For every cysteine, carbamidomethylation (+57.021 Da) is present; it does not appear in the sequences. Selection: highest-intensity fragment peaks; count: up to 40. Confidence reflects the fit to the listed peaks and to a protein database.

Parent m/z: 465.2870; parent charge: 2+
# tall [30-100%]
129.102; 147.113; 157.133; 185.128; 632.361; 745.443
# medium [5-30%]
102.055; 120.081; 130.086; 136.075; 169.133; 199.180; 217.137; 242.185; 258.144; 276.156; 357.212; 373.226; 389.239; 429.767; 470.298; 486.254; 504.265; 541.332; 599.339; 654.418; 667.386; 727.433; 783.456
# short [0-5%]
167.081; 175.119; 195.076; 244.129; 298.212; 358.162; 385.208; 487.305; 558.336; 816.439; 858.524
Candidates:
#1 ALLKDLEK (0.99)
Modified residues: none; Share of listed intensity explained: 87%; Backbone bonds with an ion: 7 of 7; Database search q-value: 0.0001; Organism: Marchantia polymorpha; Neutral mass: 928.559 Da
Explained peaks: 157.133 [a(2)], 745.443 [y(6)], 129.102 [y(1)-H2O], 185.128 [b(2)], 632.361 [y(5)], 147.113 [y(1)], 130.086 [y(1)-NH3], 504.265 [y(4)], 373.226 [y(6)^2+], 429.767 [y(7)^2+], 389.239 [y(3)], 541.332 [b(5)], 242.185 [internal-LK], 486.254 [y(4)-H2O], 357.212 [internal-LKD], 258.144 [y(2)-H2O], 727.433 [y(6)-H2O], 654.418 [b(6)], 470.298 [internal-LLKD], 783.456 [b(7)], 276.156 [y(2)], 102.055 [immonium E], 858.524 [y(7)], 298.212 [b(3)], 358.162 [internal-DLE], 244.129 [internal-KD]

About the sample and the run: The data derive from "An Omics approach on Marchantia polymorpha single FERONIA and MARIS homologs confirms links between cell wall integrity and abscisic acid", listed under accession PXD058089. Source species: Marchantia polymorpha. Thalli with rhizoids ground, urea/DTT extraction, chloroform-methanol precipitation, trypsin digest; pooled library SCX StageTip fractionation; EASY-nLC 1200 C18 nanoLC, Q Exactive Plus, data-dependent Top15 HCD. The sample: run type: fraction series; material: thallus with rhizoids; pooled conditions: Tak-1, Tak-2, Mpfer-1, Mpmri-1; extract: strong cation exchange fractionation; fraction: SCX fraction 8. The proteins underwent trypsin digestion. The measurements used Q Exactive Plus as the mass spectrometer and HCD for fragmentation.